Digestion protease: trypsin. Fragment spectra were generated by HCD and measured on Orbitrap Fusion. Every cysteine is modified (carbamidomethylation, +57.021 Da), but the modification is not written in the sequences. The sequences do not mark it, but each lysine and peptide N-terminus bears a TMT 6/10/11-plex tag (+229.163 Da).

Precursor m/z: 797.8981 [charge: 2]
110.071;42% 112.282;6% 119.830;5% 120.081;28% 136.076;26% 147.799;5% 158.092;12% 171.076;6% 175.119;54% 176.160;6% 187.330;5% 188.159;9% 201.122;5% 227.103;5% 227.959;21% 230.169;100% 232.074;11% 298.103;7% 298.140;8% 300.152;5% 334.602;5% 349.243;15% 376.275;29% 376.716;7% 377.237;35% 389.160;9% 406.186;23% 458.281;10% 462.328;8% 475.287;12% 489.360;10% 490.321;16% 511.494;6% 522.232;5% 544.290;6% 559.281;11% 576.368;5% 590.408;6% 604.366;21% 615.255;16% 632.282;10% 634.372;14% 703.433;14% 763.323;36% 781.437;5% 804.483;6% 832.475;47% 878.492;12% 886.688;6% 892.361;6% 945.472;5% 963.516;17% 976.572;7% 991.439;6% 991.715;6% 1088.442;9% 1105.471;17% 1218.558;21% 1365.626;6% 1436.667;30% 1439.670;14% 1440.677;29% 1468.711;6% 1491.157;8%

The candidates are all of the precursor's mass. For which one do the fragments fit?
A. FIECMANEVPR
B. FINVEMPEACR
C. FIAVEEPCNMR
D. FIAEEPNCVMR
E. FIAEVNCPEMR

Final answer: B, FINVEMPEACR. Matched b and y ions stand at 5 for A, 14 for B, 5 for C, 5 for D and 5 for E.

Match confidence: 99%
Peaks accounted for: imm(F) at 120.08, y1-NH3 at 158.09, y1 at 175.12, internal PE at 227.10, tag ion at 230.17, internal AC at 232.07, internal PEA at 298.14, a1 at 349.24, b1 at 377.24, y3-NH3 at 389.16, y3 at 406.19, a2 at 462.33, b2 at 490.32, a3 at 576.37, b3 at 604.37, y5-NH3 at 615.26, y5 at 632.28, b4 at 703.43, y6 at 763.32, a5 at 804.48, b5 at 832.48, y7 at 892.36, b6 at 963.52, y8 at 991.44, y9-NH3 at 1088.44, y9 at 1105.47, y10 at 1218.56